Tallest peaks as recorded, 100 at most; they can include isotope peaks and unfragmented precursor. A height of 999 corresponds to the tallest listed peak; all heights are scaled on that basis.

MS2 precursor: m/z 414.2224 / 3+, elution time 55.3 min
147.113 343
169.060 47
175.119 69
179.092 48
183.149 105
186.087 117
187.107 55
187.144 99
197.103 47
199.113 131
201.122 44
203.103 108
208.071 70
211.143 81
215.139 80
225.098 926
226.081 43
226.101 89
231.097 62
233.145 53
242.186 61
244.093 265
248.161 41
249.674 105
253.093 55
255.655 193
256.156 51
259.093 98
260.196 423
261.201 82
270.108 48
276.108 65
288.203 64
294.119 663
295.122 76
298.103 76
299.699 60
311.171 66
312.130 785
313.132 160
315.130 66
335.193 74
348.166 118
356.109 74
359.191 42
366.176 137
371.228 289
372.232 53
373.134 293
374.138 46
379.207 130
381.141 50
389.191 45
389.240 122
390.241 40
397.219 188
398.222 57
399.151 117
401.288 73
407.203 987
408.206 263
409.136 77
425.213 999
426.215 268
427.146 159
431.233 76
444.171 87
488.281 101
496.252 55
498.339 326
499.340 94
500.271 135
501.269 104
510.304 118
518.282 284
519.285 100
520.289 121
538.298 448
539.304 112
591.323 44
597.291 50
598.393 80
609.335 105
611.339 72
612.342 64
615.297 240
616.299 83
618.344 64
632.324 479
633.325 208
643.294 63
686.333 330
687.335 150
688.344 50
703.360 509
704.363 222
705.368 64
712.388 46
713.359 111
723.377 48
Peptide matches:
* SHSLIANEELK | very high
Modifications: none; Monoisotopic mass: 1239.6459 Da; Share of listed intensity explained: 74%; Protein: Serine protein kinase (B9G79_17180, A0A1Z3NCL3); Location: 498-508; Precursor neutral mass: 1239.645 Da
Annotated peaks: y1 147.113 | y2 260.196 | y3 389.240 | y4 518.282 | y5 632.324 | y6 703.360 | b2 225.098 | b3 312.130 | b4 425.213 | b5 538.298 | b6 609.335 | b7 723.377 | y2-H2O 242.186 | y3-H2O 371.228 | y4-H2O 500.271 | y5-NH3 615.297 | y6-NH3 686.333 | b3-H2O 294.119 | b4-H2O 407.203 | b5-H2O 520.289 | b6-H2O 591.323 | a2 197.103 | a4 397.219 | a5 510.304 | AN internal 186.087 | SL internal 201.122 | NE-H2O internal 226.081 | EE-CO internal 231.097 | NE internal 244.093 | EE internal 259.093 | ANE internal 315.130 | NEE internal 373.134 | ANEE internal 444.171 | b2 iso1 226.101 | y2 iso1 261.201 | b3-H2O iso1 295.122 | b3 iso1 313.132 | y3-H2O iso1 372.232 | NEE internal iso1 374.138 | y3 iso1 390.241 | a4 iso1 398.222 | b4-H2O iso1 408.206 | b4 iso1 426.215 | y4 iso1 519.285 | b5 iso1 539.304 | y5-NH3 iso1 616.299 | y5 iso1 633.325 | y6-NH3 iso1 687.335 | y6-NH3 iso2 688.344 | y6 iso1 704.363 | y6 iso2 705.368

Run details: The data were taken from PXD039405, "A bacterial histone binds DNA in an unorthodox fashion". Sample conditions: organism: Bdellovibrio bacteriovorus; material: cells; extract: whole cell extract; method: Q Exactive, HCD, 120 min gradient. Protease used: trypsin. Spectra were acquired by HCD fragmentation.